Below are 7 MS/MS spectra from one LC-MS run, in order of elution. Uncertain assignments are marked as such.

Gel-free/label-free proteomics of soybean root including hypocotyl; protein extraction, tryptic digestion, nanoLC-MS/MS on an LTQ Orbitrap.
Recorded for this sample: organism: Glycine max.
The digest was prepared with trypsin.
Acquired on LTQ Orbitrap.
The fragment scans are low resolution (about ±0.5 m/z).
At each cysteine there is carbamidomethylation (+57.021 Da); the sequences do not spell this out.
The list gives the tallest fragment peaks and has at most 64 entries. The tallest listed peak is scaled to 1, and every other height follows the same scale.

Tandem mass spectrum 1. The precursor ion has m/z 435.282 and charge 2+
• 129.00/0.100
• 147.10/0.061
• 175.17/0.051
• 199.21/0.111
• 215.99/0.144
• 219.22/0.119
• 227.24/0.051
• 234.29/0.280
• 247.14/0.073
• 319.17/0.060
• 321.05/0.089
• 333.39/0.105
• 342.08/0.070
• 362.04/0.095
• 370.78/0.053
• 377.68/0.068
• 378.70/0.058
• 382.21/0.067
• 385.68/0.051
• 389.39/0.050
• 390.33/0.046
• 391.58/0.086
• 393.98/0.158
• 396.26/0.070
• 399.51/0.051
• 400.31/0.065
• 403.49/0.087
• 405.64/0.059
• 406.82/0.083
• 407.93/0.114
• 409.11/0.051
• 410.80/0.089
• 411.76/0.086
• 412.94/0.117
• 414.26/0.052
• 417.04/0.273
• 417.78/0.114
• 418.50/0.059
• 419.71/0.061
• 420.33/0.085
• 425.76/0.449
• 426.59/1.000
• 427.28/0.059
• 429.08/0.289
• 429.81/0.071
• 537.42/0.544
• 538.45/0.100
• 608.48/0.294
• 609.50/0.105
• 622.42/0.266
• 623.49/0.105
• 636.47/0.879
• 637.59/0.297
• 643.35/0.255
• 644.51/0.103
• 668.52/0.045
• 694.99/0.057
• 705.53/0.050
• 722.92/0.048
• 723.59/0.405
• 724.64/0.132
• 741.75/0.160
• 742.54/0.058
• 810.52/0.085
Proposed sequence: not identified

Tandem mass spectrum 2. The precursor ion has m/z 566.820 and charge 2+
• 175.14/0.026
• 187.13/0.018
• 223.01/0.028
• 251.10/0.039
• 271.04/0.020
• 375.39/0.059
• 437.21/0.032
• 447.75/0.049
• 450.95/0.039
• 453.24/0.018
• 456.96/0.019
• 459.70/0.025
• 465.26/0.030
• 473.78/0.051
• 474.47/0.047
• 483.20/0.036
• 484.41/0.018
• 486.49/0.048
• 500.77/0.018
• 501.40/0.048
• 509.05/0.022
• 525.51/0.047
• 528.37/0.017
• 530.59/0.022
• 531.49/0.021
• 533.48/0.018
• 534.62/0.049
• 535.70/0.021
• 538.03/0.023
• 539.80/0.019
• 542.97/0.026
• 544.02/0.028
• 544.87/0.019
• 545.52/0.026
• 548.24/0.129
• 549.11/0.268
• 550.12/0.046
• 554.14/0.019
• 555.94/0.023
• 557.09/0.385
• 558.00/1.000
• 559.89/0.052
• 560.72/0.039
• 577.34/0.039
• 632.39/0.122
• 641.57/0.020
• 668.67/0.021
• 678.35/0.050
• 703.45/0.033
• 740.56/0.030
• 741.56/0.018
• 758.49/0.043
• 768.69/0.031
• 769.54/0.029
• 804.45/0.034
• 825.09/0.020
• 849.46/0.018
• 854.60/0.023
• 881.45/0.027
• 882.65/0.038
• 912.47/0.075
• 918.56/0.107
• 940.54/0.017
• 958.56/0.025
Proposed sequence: none found

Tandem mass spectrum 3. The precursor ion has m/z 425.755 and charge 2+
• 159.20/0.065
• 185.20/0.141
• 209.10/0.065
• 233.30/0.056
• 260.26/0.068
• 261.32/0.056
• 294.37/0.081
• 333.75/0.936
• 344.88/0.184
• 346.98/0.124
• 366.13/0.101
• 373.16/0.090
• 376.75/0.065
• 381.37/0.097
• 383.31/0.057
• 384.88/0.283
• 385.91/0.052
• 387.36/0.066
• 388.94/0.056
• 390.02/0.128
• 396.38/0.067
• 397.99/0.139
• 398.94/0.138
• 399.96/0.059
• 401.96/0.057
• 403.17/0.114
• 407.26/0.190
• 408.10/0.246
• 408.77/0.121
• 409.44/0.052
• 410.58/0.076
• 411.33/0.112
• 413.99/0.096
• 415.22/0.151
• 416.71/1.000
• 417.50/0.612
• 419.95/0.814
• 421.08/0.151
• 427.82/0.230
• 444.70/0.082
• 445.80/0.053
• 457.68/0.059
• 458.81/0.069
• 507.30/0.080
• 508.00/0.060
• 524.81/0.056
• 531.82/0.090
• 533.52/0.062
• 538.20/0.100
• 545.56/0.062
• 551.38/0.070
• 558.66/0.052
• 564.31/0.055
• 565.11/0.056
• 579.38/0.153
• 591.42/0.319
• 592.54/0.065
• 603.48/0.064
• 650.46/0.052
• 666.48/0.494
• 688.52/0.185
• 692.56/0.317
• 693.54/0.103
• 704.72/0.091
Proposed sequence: SATFALLK (0.60); alternatively other (0.40)
Annotation:
373.16 y3
591.42 y5
692.56 y6
346.98 y6++
159.20 b2
407.26 b4
416.71 p-H2O++
592.54 y5 M+1
693.54 y6 M+1

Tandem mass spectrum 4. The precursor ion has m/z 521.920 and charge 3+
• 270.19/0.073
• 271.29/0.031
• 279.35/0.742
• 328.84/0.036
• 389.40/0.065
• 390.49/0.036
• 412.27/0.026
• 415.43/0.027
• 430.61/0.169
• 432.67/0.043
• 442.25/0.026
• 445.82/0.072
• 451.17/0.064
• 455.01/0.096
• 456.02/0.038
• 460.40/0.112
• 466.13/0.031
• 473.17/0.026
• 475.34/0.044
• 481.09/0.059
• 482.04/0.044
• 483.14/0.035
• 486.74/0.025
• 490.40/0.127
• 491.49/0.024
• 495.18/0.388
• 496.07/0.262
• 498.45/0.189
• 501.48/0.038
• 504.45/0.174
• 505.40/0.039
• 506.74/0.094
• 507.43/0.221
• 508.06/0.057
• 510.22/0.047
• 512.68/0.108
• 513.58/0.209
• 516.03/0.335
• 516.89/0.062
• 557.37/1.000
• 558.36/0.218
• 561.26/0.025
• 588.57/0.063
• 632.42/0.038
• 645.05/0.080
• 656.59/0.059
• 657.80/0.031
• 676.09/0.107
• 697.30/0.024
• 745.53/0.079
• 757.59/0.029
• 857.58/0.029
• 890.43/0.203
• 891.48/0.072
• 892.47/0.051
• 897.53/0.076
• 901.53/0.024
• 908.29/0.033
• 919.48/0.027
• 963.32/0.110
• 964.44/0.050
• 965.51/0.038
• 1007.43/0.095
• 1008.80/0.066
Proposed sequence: unassigned

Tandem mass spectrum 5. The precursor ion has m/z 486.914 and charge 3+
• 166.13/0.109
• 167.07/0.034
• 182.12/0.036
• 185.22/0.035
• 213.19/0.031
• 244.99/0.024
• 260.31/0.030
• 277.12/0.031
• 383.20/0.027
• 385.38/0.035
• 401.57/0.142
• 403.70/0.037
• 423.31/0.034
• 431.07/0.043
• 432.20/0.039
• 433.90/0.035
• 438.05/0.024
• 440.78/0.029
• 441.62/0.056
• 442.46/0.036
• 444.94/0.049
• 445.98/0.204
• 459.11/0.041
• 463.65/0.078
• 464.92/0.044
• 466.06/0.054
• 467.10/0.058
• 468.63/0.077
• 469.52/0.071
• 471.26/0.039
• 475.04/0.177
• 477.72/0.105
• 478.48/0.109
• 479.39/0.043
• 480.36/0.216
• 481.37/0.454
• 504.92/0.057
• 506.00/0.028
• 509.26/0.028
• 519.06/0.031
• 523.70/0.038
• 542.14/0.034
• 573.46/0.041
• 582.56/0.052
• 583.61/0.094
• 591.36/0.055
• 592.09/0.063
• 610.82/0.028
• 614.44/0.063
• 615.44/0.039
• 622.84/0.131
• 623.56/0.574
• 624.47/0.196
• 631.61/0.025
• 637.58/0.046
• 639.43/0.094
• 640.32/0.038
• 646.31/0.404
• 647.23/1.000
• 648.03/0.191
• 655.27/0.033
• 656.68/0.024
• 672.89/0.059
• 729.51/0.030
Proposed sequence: unknown

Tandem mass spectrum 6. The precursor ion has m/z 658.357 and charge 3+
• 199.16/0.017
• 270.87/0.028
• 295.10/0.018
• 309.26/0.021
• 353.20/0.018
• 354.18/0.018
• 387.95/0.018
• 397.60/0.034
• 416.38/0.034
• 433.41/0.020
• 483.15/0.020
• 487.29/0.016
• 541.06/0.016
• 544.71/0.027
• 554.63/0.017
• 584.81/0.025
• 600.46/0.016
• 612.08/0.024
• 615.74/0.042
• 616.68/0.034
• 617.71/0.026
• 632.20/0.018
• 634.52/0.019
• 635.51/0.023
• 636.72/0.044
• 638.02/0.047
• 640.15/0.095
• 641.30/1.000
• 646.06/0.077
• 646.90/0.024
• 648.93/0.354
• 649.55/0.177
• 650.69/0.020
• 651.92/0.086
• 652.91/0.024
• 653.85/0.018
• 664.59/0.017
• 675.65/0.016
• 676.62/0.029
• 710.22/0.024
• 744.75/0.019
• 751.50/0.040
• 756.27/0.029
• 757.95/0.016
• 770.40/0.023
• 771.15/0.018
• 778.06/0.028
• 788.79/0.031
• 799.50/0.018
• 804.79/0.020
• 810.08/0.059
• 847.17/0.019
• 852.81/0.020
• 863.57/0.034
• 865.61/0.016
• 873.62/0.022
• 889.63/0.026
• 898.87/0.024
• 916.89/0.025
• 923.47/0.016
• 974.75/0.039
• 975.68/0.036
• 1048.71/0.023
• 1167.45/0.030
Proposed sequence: unknown

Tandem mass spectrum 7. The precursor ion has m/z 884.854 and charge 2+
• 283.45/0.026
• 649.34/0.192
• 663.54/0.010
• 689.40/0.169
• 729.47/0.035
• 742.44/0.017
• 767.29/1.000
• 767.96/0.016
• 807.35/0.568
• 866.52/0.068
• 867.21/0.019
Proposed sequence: unknown